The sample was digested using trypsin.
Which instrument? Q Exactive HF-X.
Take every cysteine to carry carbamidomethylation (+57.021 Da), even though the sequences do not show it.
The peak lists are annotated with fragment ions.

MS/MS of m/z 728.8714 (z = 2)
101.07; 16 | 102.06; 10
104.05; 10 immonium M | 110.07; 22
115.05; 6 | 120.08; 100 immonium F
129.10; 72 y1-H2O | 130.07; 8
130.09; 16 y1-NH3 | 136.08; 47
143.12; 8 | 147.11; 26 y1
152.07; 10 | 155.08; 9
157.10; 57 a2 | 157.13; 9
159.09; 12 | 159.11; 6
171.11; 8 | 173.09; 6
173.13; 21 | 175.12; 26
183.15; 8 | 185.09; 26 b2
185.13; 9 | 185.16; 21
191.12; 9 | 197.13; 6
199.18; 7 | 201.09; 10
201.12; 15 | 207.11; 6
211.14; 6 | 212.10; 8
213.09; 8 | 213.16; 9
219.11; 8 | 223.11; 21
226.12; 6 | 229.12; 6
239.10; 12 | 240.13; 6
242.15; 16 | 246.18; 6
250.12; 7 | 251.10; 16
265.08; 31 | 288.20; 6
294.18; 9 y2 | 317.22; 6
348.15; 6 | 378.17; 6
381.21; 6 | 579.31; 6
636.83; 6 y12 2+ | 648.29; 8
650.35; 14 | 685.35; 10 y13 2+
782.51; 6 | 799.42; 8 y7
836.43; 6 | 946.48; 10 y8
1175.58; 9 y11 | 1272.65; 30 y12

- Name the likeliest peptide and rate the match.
  SPPGTAFGGFLMFK (confidence 0.99)

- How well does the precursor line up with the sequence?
  The mass error is +4.2 ppm, as the calculated m/z is 728.8683.

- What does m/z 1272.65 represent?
  Ion: y12. m/z: 1272.65. Corresponds to the last 12 residues (PGTAFGGFLMFK), charge 1+.

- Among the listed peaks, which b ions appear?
  b2.

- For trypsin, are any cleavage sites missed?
  None present.